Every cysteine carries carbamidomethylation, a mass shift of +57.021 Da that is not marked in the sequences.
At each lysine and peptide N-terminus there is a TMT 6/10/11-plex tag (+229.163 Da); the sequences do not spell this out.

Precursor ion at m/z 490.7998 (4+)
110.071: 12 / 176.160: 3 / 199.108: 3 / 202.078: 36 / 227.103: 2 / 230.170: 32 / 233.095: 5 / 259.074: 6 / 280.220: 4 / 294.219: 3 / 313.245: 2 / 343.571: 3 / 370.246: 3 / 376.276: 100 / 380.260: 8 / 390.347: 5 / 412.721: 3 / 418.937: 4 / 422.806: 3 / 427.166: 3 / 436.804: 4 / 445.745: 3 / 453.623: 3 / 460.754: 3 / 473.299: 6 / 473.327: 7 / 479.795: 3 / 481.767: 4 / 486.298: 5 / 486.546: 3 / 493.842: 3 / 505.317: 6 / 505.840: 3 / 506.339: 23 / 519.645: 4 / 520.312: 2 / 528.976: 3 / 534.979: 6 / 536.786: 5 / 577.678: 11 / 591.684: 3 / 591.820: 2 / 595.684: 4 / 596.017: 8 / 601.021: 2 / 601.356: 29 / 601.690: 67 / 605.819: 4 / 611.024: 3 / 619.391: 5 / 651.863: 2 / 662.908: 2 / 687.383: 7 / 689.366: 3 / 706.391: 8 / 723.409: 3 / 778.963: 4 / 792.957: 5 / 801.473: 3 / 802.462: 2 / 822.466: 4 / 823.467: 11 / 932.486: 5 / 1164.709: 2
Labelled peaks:
- int. PE-28, 199.108
- int. PE, 227.103
- cleaved tag, 230.170
- b1^2, 294.219
- b5^3, 343.571
- y1, 376.276
- b3^2, 380.260
- b7^3, 418.937
- b4^2, 436.804
- parent-18^4, 486.298
- parent-17^4, 486.546
- y2, 505.317
- b5-17^2, 506.339
- b10^3, 528.976
- y3-18, 601.356
- b7-17^2, 619.391
- y9^2, 651.863
- b8-17^2, 662.908
- y10^2, 687.383
- y4-17, 689.366
- y4, 706.391
- b10^2, 792.957
- y6, 932.486
Candidate peptides:
1) KATIRPESNEK (0.99)
Formula: C77[13C]12H153N20[15N]3O25
Calculated mass: 1959.1722 Da
Intensity explained: 50%
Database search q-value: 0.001
Specificity: one end was not made by the enzyme
Residues whose order the peaks leave open: P6-E7, S8-N9

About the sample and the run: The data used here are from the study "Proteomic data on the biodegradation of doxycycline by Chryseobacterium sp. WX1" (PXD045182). Taxonomy: Chryseobacterium sp. P567. Proteins were cut into peptides with trypsin. Acquisition: HCD on Orbitrap Exploris 480.